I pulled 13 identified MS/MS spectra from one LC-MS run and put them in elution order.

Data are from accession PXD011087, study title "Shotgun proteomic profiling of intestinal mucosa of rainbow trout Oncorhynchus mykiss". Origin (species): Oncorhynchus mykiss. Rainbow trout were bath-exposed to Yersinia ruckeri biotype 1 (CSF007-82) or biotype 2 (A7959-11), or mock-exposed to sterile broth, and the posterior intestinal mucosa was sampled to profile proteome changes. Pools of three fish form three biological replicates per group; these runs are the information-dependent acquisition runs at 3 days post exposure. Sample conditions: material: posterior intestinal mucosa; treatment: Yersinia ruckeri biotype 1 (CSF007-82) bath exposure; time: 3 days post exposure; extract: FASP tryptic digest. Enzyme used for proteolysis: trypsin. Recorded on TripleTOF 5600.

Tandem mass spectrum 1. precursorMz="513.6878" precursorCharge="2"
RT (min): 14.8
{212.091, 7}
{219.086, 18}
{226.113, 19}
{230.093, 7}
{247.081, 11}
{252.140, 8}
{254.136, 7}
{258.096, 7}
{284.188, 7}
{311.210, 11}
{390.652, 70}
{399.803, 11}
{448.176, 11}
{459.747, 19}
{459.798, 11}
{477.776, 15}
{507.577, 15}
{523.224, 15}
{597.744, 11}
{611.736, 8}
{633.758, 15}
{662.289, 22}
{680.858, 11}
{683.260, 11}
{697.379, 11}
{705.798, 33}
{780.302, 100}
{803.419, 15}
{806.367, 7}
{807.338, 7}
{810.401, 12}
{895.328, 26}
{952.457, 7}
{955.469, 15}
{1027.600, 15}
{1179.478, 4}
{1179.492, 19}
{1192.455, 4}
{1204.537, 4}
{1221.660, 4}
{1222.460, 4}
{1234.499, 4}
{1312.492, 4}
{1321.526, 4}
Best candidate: MDPC(+57.02)EC(+57.02)SK
Estimated confidence: 95%
Theoretical neutral mass: 1025.3616 Da | Error: -0.6 ppm | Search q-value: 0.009
Annotated peaks:
  523.224 y4
  683.260 y5 +C(+57.02)
  780.302 y6 +P
  390.652 y6^2
  895.328 y7 +D
  448.176 y7^2
  247.081 b2 +MD

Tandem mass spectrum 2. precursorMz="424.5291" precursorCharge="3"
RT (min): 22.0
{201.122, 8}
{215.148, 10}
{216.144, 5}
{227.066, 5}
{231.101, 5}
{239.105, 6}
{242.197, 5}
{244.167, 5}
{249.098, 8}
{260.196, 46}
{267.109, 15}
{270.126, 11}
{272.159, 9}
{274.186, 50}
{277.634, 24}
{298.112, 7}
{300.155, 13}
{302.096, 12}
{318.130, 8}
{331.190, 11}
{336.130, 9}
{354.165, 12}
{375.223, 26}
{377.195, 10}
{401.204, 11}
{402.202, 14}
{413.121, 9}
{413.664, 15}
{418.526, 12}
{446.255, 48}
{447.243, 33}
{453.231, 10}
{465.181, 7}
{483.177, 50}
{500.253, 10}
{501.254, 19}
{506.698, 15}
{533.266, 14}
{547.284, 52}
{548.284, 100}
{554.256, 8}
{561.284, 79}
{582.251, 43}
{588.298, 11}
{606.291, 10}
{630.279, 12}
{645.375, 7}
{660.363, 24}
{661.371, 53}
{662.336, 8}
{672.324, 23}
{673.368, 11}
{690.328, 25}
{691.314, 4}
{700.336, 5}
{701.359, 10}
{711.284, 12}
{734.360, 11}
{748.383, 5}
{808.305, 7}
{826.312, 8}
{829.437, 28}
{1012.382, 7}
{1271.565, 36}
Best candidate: SEHEVEDADLK
Estimated confidence: 99%
Theoretical neutral mass: 1270.5677 Da | Error: -1.8 ppm | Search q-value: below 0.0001
Annotated peaks:
  260.196 y2 +LK
  375.223 y3 +D
  446.255 y4 +A
  561.284 y5 +D
  690.328 y6 +E
  483.177 b4
  582.251 b5 +V
  711.284 b6 +E
  826.312 b7 +D
  413.664 b7^2
  1012.382 b9 +AD
  506.698 b9^2
  672.324 y6-18
  336.130 b3-18
  465.181 b4-18
  808.305 b7-18
  554.256 a5
  418.526 precursor-18^3
  1271.565 precursor
  300.155 internal ADL
  302.096 internal DAD

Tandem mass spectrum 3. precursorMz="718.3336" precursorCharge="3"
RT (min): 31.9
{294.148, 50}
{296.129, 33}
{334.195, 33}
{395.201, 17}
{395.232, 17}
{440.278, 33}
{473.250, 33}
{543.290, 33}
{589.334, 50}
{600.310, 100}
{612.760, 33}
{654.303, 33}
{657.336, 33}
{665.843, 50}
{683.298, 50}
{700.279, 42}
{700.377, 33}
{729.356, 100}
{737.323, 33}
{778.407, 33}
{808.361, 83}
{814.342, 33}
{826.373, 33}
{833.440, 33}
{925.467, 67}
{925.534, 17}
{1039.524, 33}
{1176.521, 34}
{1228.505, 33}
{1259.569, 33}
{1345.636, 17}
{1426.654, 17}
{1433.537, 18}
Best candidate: SHAVVC(+57.02)TAC(+57.02)QNPVEPEAQR
Estimated confidence: 90%
Theoretical neutral mass: 2151.9790 Da | Error: -0.0 ppm | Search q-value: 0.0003
Annotated peaks:
  600.310 y5
  729.356 y6 +E
  925.467 y8 +PV
  1039.524 y9 +N
  395.201 b4
  654.303 b6 +VC(+57.02)
  826.373 b8 +TA
  1228.505 b11 +C(+57.02)QN
  808.361 b8-18

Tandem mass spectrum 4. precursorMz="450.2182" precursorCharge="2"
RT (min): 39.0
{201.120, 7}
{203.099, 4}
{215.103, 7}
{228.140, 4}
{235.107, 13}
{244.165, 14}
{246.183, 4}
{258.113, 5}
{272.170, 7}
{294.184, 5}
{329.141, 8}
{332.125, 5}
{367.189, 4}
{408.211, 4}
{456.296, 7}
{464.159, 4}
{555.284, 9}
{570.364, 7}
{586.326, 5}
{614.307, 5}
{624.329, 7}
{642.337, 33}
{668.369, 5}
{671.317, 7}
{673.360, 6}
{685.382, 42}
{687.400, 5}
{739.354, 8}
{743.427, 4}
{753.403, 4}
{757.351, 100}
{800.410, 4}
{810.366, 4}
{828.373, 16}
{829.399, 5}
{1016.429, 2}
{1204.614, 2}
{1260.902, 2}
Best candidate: AADSFNFK
Estimated confidence: 99%
Theoretical neutral mass: 898.4185 Da | Error: +3.7 ppm | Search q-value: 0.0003
Annotated peaks:
  294.184 y2 +FK
  555.284 y4 +FN
  642.337 y5 +S
  757.351 y6 +D
  828.373 y7 +A
  258.113 b3 +AAD
  739.354 y6-18
  810.366 y7-18
  235.107 internal SF

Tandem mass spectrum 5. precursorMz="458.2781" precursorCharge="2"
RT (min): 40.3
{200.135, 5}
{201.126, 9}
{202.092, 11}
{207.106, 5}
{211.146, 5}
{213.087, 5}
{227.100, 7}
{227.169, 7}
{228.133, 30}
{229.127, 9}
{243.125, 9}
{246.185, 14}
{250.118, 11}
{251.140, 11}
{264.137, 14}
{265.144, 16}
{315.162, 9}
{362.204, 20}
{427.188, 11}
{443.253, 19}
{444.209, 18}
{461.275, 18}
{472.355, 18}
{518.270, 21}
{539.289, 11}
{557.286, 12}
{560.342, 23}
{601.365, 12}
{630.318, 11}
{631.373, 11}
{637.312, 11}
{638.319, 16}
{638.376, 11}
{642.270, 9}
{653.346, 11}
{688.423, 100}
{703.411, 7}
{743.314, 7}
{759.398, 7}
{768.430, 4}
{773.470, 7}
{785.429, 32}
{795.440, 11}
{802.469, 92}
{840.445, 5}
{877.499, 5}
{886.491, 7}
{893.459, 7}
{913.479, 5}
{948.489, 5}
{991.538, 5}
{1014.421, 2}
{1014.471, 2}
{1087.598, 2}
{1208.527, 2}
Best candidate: INSELLVK
Estimated confidence: 99%
Theoretical neutral mass: 914.5437 Da | Error: -2.2 ppm | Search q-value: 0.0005
Annotated peaks:
  246.185 y2 +VK
  472.355 y4 +LL
  688.423 y6 +SE
  802.469 y7 +N
  228.133 b2 +IN
  315.162 b3 +S
  444.209 b4 +E
  557.286 b5 +L
  785.429 y7-17
  427.188 b4-17
  539.289 b5-18
  653.346 b6-17
  200.135 a2
  443.253 internal SELL

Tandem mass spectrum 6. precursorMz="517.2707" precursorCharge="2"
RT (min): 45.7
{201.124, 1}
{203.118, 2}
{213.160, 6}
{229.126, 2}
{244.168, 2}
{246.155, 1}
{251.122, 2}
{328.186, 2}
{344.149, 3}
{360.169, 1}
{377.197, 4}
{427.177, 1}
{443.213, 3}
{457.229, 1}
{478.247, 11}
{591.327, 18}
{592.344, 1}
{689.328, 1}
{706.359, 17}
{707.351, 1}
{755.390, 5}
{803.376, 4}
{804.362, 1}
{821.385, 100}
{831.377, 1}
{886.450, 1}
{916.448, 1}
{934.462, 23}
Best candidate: VLDDLTMAR
Estimated confidence: 99%
Theoretical neutral mass: 1032.5274 Da | Error: -0.5 ppm | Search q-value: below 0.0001
Annotated peaks:
  246.155 y2 +AR
  377.197 y3 +M
  478.247 y4 +T
  591.327 y5 +L
  706.359 y6 +D
  821.385 y7 +D
  934.462 y8 +L
  213.160 b2 +VL
  328.186 b3 +D
  443.213 b4 +D
  229.126 y2-17
  360.169 y3-17
  689.328 y6-17
  803.376 y7-18
  804.362 y7-17
  916.448 y8-18
  457.229 internal LDDL

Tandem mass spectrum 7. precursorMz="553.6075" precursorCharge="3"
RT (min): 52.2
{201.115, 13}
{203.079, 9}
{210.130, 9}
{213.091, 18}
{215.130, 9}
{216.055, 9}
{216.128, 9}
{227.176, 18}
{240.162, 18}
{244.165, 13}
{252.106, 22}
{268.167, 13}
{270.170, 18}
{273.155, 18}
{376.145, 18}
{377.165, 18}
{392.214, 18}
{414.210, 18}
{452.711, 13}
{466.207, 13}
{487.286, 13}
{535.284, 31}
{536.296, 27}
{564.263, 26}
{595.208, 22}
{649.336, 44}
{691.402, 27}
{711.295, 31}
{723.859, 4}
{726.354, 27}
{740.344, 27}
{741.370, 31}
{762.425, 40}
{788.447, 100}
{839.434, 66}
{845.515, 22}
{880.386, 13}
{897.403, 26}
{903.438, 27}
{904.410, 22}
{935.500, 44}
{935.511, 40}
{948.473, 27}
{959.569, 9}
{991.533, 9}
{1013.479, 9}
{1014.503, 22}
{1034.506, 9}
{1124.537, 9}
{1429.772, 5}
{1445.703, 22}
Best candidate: NHPNTFWINPQYK
Estimated confidence: 90%
Theoretical neutral mass: 1657.8001 Da | Error: +0.3 ppm | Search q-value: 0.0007
Annotated peaks:
  535.284 y4
  649.336 y5 +N
  762.425 y6 +I
  252.106 b2 +NH
  564.263 b5 +PNT
  897.403 b7 +FW
  1124.537 b9 +IN
  880.386 b7-17

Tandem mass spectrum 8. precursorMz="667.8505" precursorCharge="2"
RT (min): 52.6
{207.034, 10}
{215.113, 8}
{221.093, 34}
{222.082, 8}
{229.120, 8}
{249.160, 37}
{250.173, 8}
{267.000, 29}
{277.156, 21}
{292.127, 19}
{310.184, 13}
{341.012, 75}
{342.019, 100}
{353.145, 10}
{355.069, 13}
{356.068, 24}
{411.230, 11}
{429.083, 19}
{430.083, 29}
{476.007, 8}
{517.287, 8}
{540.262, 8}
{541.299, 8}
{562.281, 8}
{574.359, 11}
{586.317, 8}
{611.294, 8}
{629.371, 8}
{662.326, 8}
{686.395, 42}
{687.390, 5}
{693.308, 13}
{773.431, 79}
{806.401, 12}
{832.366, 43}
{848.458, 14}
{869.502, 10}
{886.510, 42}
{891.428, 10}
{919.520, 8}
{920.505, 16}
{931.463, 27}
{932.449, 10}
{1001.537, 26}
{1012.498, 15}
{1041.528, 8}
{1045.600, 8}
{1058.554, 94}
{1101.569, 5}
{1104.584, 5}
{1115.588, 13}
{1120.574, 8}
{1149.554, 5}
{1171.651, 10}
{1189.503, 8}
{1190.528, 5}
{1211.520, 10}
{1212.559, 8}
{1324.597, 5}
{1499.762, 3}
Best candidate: YLGDLSGGQVLGR
Estimated confidence: 90%
Theoretical neutral mass: 1333.6990 Da | Error: -9.4 ppm | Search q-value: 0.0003
Annotated peaks:
  629.371 y6
  686.395 y7 +G
  773.431 y8 +S
  886.510 y9 +L
  1001.537 y10 +D
  1058.554 y11 +G
  1171.651 y12 +L
  586.317 y12^2
  277.156 b2 +YL
  562.281 b5 +GDL
  891.428 b9
  215.113 y2-17
  1041.528 y11-17
  249.160 a2

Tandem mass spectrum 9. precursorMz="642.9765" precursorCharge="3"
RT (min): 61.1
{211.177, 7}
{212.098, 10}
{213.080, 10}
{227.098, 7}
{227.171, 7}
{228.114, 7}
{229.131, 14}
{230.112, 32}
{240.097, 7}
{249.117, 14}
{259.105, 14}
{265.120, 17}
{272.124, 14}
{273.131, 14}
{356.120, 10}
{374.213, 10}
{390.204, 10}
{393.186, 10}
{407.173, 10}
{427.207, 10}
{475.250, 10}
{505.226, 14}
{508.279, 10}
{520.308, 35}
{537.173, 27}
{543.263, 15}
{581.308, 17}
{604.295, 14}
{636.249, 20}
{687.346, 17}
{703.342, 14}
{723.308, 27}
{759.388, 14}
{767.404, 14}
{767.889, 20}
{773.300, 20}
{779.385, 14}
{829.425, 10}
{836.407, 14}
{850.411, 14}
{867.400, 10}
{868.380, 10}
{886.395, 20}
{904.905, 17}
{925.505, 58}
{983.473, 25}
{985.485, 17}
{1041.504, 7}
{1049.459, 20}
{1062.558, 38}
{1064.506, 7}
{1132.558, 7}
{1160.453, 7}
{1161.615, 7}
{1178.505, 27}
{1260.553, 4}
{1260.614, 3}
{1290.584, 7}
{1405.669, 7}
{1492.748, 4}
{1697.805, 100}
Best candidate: TQYEEDVHYLEPYLK
Estimated confidence: 99%
Theoretical neutral mass: 1925.9047 Da | Error: +1.5 ppm | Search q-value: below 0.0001
Annotated peaks:
  520.308 y4
  925.505 y7 +YLE
  1062.558 y8 +H
  1161.615 y9 +V
  581.308 y9^2
  1405.669 y11 +ED
  703.342 y11^2
  767.889 y12^2 +E
  1697.805 y13 +Y
  230.112 b2 +TQ
  904.905 y14-17^2
  212.098 b2-18
  1260.553 b10-18

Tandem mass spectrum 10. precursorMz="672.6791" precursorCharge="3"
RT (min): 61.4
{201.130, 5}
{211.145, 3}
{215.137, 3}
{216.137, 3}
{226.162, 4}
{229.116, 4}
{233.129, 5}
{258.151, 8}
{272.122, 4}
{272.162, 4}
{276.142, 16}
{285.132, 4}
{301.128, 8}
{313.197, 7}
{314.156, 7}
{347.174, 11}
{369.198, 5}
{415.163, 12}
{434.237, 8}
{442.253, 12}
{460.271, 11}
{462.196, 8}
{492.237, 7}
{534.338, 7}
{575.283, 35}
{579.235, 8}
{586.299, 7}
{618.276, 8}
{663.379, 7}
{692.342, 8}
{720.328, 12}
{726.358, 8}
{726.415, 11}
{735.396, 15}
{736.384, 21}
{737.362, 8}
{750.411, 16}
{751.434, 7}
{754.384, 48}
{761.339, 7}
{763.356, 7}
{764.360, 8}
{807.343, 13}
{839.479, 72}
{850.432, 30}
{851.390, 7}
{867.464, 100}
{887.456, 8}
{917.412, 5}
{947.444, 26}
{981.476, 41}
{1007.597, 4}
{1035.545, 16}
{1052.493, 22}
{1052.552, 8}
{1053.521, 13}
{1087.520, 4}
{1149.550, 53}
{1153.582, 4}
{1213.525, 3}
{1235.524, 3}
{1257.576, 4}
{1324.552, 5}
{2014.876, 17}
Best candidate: VEGRPGASLPAMDFQALEK
Estimated confidence: 90%
Theoretical neutral mass: 2015.0146 Da | Error: +0.4 ppm | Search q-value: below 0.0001
Annotated peaks:
  460.271 y4
  735.396 y6 +FQ
  850.432 y7 +D
  981.476 y8 +M
  1052.493 y9 +A
  1149.550 y10 +P
  575.283 y10^2
  229.116 b2 +VE
  754.384 b8
  867.464 b9 +L
  434.237 b9^2
  1035.545 b11 +PA
  736.384 b8-18
  737.362 b8-17
  415.163 internal PAMD
  462.196 internal DFQA

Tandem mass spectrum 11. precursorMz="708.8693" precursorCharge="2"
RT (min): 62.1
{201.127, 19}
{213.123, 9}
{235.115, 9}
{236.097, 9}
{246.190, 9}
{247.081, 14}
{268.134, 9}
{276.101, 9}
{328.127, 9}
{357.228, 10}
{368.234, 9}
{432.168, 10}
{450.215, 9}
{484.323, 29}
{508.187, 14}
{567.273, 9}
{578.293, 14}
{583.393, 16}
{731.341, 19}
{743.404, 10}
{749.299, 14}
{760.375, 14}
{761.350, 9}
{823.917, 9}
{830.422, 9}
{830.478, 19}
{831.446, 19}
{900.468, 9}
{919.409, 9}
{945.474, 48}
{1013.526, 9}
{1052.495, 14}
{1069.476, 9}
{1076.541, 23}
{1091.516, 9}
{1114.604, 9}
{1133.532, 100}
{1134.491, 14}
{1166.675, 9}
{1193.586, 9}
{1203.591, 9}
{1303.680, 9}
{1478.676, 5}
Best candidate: LGIGMDSC(+57.02)VVPLR
Estimated confidence: 90%
Theoretical neutral mass: 1415.7265 Da | Error: -1.7 ppm | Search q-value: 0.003
Annotated peaks:
  484.323 y4
  583.393 y5 +V
  945.474 y8 +DSC(+57.02)
  1076.541 y9 +M
  1133.532 y10 +G
  567.273 y10^2
  368.234 y3-17

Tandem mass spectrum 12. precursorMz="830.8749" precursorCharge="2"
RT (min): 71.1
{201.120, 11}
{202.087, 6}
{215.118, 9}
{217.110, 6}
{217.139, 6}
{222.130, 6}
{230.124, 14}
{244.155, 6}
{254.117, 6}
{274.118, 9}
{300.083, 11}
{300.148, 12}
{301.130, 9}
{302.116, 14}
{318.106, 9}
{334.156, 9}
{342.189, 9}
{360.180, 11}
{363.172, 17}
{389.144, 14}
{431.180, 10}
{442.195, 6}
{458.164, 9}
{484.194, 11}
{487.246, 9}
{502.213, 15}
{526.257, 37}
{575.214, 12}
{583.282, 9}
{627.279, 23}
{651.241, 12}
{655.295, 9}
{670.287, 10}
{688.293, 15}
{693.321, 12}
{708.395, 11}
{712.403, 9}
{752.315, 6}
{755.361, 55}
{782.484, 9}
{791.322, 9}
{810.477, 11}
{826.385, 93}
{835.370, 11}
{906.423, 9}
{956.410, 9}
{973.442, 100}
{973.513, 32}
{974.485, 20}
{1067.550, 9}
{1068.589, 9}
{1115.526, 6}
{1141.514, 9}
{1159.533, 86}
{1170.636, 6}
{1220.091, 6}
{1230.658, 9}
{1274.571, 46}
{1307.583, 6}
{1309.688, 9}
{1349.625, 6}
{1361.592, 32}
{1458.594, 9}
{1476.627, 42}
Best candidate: ALDSDWFAQTYMGR
Estimated confidence: 99%
Theoretical neutral mass: 1659.7351 Da | Error: +0.1 ppm | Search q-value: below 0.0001
Annotated peaks:
  755.361 y6
  826.385 y7 +A
  973.442 y8 +F
  1159.533 y9 +W
  1274.571 y10 +D
  1361.592 y11 +S
  1476.627 y12 +D
  502.213 b5
  688.293 b6 +W
  835.370 b7 +F
  215.118 y2-17
  1141.514 y9-18
  1458.594 y12-18
  670.287 b6-18
  274.118 internal DW-28
  302.116 internal DW
  334.156 internal WF
  389.144 internal SDW
  431.180 internal LDSD

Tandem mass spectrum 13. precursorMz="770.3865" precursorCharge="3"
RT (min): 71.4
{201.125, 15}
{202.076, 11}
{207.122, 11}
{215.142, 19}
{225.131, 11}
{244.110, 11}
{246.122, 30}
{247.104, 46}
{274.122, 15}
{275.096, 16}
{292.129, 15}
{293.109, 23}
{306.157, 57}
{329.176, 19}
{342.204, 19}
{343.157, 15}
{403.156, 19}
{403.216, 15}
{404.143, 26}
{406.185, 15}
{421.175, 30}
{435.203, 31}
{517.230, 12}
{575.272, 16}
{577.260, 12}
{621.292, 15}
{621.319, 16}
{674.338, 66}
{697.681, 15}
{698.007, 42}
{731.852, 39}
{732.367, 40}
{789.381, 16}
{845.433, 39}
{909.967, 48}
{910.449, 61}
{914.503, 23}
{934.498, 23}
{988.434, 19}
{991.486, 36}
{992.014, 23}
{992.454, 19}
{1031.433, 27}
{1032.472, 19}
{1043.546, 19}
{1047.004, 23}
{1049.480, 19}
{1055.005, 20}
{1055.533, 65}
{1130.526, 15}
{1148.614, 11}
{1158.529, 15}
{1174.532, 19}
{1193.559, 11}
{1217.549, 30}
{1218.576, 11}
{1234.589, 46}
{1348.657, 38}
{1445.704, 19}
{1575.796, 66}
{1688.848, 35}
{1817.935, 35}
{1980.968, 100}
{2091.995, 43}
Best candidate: SIQYELIDISVGGEVRDEMR
Estimated confidence: 99%
Theoretical neutral mass: 2308.1369 Da | Error: +0.3 ppm | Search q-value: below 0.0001
Annotated peaks:
  306.157 y2 +MR
  435.203 y3 +E
  1234.589 y11
  674.338 y12^2 +I
  731.852 y13^2 +D
  1575.796 y14 +I
  1688.848 y15 +L
  1817.935 y16 +E
  1980.968 y17 +Y
  1055.005 y18^2 +Q
  201.125 b2 +SI
  329.176 b3 +Q
  621.292 b5 +YE
  1130.526 y10-17
  1217.549 y11-17
  2091.995 y18-17
  342.204 internal LID
  421.175 internal QYE